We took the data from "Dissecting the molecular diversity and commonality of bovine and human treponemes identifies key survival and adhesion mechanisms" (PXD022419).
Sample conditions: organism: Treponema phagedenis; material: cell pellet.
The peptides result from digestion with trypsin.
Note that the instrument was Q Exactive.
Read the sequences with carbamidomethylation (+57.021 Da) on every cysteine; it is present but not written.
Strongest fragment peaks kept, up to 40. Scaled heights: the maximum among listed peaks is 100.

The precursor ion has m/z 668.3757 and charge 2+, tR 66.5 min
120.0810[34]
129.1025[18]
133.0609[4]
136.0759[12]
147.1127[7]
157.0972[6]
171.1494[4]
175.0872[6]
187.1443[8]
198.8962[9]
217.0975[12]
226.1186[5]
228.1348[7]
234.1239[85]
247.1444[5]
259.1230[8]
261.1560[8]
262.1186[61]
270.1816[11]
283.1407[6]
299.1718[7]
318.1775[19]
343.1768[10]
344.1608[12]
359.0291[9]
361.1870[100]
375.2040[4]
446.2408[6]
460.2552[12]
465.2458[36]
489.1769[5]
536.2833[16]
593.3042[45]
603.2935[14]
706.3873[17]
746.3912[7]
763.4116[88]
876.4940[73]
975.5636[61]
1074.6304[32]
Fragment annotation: 147.1127 (y1+) | 261.1560 (y2+) | 318.1775 (y3+) | 465.2458 (y4+) | 536.2833 (y5+) | 593.3042 (y6+) | 706.3873 (y7+) | 763.4116 (y8+) | 876.4940 (y9+) | 975.5636 (y10+) | 1074.6304 (y11+) | 262.1186 (b2+) | 361.1870 (b3+) | 460.2552 (b4+) | 129.1025 (y1-H2O+) | 343.1768 (b3-H2O+) | 344.1608 (b3-NH3+) | 234.1239 (a2+) | 228.1348 (int. GLG) | 247.1444 (int. FV) | 270.1816 (int. VIG) | 299.1718 (int. GLGA) | 120.0810 (F immonium)
Best hit: NFVVIGLGAFGNK (confidence 0.99)
Modified residues: none | Formula: C63H98N16O16 | Calculated mass: 1334.7347 Da | Precursor mass error: +1.6 ppm | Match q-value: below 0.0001 | Protein: TrkA N-terminal domain protein (FUT82_11410, A0A0B7GW98) | Location: 6-18 | Measured neutral mass: 1334.737 Da | Order not shown by the fragments: N1-F2